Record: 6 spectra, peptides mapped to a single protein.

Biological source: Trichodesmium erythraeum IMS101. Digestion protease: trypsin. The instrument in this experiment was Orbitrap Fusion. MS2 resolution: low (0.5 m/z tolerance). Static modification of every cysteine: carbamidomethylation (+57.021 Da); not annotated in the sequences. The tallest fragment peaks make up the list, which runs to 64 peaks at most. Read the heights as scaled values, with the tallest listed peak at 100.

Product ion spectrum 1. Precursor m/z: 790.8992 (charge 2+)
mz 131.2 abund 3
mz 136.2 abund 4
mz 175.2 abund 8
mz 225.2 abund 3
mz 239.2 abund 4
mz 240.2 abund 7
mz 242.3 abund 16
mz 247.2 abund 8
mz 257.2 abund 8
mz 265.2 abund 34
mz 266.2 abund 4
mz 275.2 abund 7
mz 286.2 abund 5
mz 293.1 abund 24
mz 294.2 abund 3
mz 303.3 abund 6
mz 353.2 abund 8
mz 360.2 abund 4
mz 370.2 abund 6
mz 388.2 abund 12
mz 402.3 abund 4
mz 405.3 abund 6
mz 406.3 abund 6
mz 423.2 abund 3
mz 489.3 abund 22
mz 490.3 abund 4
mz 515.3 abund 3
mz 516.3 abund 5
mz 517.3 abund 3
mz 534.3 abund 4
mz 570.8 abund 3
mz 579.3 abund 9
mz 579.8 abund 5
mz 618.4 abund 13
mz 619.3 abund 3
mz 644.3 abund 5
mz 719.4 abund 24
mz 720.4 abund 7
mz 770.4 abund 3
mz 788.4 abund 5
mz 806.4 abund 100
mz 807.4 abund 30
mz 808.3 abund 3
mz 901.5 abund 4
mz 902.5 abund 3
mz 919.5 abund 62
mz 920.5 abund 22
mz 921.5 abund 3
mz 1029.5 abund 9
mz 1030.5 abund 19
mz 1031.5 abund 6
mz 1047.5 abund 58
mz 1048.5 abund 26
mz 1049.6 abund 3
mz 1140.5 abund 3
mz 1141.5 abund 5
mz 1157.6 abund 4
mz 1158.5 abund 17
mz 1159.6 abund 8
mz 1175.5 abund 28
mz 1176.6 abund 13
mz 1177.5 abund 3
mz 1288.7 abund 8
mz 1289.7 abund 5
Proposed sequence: EYLQQLSTESVQR
Probability correct: 99%
Identified fragments:
ion	m/z
Imm-Y	136.2
y1	175.2
a2	265.2
b2-H2O	275.2
y2-NH3	286.2
b2	293.1
y2	303.3
y6++	360.2
b3-H2O	388.2
y3	402.3
b3	406.3
y4	489.3
y4 iso1	490.3
b4-H2O	516.3
b4	534.3
y10-H2O++	579.3
y5	618.4
y5 iso1	619.3
b5-H2O	644.3
y6	719.4
y6 iso1	720.4
y7-H2O	788.4
y7	806.4
y7 iso1	807.4
y8-H2O	901.5
y8	919.5
y8 iso1	920.5
y9-H2O	1029.5
y9-NH3	1030.5
y9-NH3 iso1	1031.5
y9	1047.5
y9 iso1	1048.5
y10-H2O	1157.6
y10-NH3	1158.5
y10-NH3 iso1	1159.6
y10	1175.5
y10 iso1	1176.6
y11	1288.7
y11 iso1	1289.7

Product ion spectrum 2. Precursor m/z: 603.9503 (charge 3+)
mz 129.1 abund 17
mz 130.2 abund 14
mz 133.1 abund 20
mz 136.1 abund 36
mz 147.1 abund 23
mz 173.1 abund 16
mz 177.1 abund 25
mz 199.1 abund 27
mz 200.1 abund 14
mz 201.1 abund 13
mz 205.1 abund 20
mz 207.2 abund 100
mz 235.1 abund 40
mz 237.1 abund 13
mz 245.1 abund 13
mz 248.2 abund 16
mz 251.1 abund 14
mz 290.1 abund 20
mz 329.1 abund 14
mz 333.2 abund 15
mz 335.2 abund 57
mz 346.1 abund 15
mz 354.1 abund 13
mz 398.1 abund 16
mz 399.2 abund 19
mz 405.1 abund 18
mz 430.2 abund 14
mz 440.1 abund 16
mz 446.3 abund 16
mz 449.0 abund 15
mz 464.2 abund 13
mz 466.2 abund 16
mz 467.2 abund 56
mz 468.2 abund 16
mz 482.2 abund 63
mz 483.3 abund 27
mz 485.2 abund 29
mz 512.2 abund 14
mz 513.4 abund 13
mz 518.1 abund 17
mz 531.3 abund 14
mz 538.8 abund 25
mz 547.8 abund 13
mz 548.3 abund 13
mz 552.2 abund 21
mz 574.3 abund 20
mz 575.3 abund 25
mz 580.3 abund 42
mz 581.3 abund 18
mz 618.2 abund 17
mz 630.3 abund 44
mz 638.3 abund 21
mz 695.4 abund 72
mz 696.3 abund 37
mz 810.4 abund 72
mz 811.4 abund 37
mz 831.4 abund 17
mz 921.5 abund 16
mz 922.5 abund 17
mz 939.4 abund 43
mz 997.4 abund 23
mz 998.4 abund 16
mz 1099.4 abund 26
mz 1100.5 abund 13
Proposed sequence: SFYSILCEDGGVFSTK
Probability correct: 99%
Identified fragments:
ion	m/z
Imm-Y	136.1
y1	147.1
a2	207.2
b2	235.1
y2	248.2
y3	335.2
b3	398.1
y4-H2O	464.2
b4-H2O	467.2
b4-H2O iso1	468.2
y4	482.2
y4 iso1	483.3
b4	485.2
b5-H2O	580.3
y6	638.3
y7	695.4
y7 iso1	696.3
y8	810.4
y8 iso1	811.4
y9-H2O	921.5
y9	939.4
y10	1099.4
y10 iso1	1100.5

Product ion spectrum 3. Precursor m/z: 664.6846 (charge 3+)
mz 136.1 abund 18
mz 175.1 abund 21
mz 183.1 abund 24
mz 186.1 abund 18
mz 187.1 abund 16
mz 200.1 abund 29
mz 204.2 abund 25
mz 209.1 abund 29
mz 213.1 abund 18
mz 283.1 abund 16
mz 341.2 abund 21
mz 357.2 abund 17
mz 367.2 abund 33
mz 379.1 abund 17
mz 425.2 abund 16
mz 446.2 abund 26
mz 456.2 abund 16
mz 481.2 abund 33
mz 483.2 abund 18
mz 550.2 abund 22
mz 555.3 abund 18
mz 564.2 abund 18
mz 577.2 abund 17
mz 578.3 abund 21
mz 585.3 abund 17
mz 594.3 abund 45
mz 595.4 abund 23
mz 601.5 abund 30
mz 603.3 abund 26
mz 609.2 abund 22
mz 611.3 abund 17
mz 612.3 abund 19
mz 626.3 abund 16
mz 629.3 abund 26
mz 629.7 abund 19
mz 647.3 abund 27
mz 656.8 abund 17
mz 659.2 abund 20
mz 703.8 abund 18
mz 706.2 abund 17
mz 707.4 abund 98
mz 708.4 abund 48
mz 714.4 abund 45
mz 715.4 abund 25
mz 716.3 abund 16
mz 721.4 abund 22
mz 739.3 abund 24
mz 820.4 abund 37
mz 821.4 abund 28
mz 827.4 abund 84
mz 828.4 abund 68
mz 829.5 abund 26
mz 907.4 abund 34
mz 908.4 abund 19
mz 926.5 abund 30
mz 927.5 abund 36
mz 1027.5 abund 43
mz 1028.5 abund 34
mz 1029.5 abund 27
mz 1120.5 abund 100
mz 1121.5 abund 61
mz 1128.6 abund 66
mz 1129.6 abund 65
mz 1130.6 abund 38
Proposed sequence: EENKKQEANTILLNYGK
Probability correct: 99%
Identified fragments:
ion	m/z
Imm-Y	136.1
y2-H2O	186.1
y2	204.2
y3	367.2
b6++	379.1
y4	481.2
b4-H2O	483.2
y5	594.3
y5 iso1	595.4
b5-H2O	611.3
b5-NH3	612.3
b5	629.3
y6	707.4
y6 iso1	708.4
b6-H2O	739.3
y7	820.4

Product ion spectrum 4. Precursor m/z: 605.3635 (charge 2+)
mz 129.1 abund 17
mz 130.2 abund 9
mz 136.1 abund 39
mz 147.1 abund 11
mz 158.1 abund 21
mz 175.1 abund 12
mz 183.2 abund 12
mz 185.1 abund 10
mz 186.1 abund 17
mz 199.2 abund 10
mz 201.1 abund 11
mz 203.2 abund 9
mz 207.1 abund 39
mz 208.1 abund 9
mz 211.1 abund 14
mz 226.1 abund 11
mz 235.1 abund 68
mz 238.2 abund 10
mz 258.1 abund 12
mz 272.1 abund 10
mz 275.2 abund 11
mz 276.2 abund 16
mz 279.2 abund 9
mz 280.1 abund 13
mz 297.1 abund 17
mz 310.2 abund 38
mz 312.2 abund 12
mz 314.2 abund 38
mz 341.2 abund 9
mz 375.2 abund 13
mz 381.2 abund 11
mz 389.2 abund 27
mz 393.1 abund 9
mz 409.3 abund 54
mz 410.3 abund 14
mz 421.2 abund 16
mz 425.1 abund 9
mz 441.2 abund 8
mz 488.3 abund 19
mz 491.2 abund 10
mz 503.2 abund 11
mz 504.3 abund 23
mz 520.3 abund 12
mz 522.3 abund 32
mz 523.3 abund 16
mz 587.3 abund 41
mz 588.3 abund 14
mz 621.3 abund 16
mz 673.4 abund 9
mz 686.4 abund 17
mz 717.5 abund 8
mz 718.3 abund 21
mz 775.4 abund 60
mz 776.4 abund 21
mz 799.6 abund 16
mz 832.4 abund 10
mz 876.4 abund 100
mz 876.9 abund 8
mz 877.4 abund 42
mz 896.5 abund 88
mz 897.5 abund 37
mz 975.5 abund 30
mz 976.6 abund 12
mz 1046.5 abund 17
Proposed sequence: NAQPLVVIVEK
Probability correct: 99%
Identified fragments:
ion	m/z
y1-H2O	129.1
y1	147.1
a2	158.1
b2	186.1
y2-H2O	258.1
y2	276.2
b3-NH3	297.1
b3	314.2
y3	375.2
b4-H2O	393.1
y4	488.3
y5	587.3
y5 iso1	588.3
y6	686.4
y7	799.6
y8	896.5
y8 iso1	897.5
b10-NH3	1046.5

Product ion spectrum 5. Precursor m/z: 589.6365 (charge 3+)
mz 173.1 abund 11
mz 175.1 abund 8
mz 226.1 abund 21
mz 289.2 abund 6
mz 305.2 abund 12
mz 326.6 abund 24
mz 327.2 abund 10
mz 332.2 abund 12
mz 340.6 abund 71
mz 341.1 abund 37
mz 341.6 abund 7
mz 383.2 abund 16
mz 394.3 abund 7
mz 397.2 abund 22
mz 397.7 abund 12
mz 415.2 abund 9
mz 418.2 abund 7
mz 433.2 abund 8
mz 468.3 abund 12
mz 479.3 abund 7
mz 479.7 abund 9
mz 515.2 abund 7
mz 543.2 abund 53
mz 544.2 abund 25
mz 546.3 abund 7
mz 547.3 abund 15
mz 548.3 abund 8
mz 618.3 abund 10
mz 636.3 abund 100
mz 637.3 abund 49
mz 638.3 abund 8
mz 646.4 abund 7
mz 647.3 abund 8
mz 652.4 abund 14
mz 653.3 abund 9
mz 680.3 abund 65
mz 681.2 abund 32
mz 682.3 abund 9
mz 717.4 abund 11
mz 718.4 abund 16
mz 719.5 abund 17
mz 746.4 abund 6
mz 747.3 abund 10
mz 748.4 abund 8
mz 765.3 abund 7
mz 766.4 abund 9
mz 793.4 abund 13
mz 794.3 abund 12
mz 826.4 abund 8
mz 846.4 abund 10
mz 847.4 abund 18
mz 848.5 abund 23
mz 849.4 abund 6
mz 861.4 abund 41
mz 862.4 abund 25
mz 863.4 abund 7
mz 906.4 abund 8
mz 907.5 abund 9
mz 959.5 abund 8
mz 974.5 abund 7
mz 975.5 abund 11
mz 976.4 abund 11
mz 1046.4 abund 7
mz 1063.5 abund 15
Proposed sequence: HNYQHIIPQPAYTGK
Probability correct: 99%
Identified fragments:
ion	m/z
y3	305.2
b5++	340.6
b3-H2O or b6++	397.2
b3	415.2
y4	468.3
a4	515.2
b4	543.2
y6-H2O	618.3
y6	636.3
y6 iso1	637.3
b5	680.3
b5 iso1	681.2
y7-H2O	746.4
y7-NH3	747.3
a6	765.3
b6	793.4
y8	861.4
y8 iso1	862.4
b7	906.4
y9	974.5

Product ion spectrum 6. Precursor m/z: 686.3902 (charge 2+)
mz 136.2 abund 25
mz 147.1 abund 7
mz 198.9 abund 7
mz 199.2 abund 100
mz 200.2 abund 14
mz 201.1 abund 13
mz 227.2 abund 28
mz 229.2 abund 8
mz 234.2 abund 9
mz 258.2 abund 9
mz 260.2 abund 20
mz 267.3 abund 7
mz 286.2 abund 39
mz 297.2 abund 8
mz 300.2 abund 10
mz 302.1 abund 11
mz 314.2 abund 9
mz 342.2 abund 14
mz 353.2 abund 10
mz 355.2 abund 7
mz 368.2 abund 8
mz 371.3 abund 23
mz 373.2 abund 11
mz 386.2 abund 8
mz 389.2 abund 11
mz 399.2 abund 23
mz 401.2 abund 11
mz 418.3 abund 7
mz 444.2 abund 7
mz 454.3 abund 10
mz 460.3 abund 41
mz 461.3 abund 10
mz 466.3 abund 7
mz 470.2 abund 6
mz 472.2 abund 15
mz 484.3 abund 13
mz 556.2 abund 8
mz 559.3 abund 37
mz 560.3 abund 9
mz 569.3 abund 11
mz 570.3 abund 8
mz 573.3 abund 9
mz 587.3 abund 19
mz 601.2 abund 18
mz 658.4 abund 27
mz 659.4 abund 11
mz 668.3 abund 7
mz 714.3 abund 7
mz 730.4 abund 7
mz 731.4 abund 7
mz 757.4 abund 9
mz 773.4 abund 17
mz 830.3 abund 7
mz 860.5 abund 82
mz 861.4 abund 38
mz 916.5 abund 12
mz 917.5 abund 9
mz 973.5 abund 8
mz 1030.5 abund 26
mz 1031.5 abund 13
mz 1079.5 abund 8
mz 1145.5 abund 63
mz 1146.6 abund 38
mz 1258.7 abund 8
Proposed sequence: LLDGISDVVAELK
Probability correct: 99%
Identified fragments:
ion	m/z
y1	147.1
a2	199.2
b2	227.2
y2	260.2
a3	314.2
b3	342.2
a4 or y3-H2O	371.3
y3	389.2
b4	399.2
y4	460.3
y4 iso1	461.3
a5	484.3
y5	559.3
y5 iso1	560.3
y11++	573.3
y6	658.4
y6 iso1	659.4
b7	714.3
y7	773.4
y8	860.5
y8 iso1	861.4
y9	973.5
y10	1030.5
y10 iso1	1031.5
y11	1145.5
y11 iso1	1146.6
y12	1258.7

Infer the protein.
Fungal lipase-type domain-containing protein (Tery_3825, Q10Y05).

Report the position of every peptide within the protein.
EYLQQLSTESVQR (49-61), SFYSILCEDGGVFSTK (122-137), HNYQHIIPQPAYTGK (311-325), EENKKQEANTILLNYGK (496-512), LLDGISDVVAELK (528-540), NAQPLVVIVEK (548-558).

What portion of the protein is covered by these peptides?
85 of 561 residues (15%).